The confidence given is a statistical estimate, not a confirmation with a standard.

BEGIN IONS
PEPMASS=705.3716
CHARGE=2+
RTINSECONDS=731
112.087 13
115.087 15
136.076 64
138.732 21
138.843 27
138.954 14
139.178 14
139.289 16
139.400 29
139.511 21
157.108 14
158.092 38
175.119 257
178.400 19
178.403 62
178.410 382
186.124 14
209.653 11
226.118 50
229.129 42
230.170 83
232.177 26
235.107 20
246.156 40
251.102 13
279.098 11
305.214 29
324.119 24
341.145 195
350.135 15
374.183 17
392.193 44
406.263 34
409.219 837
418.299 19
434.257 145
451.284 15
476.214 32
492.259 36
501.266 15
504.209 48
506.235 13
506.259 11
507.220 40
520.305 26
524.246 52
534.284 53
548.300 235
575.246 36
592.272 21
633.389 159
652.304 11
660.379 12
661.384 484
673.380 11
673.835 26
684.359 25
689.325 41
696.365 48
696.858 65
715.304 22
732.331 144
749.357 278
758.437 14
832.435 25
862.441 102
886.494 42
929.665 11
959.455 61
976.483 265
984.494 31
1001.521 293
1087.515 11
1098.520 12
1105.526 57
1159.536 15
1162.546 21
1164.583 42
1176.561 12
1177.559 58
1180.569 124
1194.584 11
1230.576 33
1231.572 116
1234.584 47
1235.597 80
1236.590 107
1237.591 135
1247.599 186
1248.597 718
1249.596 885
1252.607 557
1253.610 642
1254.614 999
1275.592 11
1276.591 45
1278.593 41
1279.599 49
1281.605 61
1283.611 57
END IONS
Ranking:
* [+304.2071]-ENLPQDYAR: 99%
Mods: a TMTpro tag on the N-terminus; Error: +1.1 ppm; Explained intensity: 40%; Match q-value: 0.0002; Protein match: Pre-rRNA-processing protein TSR1 homolog (TSR1, Q2NL82); Location: 518-526; Taxon: Homo sapiens; Order taken from the database: none
Ion assignments:
* 409.219 = y3
* 661.384 = b3
* 1001.521 = b6
* 749.357 = y6
* 976.483 = y8
* 175.119 = y1
* 548.300 = b2
* 341.145 = internal-PQD
* 633.389 = a3
* 434.257 = b1
* 732.331 = y6-17
* 862.441 = y7
* 696.858 = parent-17^2
* 136.076 = imm. Y
* 959.455 = y8-17
* 524.246 = y4
* 696.365 = parent-18^2
* 504.209 = internal-PQDY
* 392.193 = y3-17
* 1164.583 = b7
* 229.129 = y2-17
* 886.494 = b5
* 246.156 = y2
* 507.220 = y4-17
* 158.092 = y1-17
* 575.246 = internal-PQDYA
* 406.263 = a1
* 984.494 = b6-17
* 305.214 = whole tag
* 520.305 = a2
* 350.135 = internal-DYA
* 157.108 = y1-18
* 758.437 = b4
* 506.235 = y4-18
* 112.087 = imm. R-17
* 652.304 = y5

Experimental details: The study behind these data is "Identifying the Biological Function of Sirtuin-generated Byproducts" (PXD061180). Organism(s): Homo sapiens. Conditions of this sample: strain: HCT116; material: cell lysate; extract: soluble fraction after 48-58 °C heat gradient; multiplexed treatments: water control, O-acetyl-ADP-ribose, ADP-ribose, nicotinamide, NAD, AMP (1 mM each). Protein digestion was performed with trypsin. MS2 spectra: HCD, acquired on Orbitrap Fusion Lumos.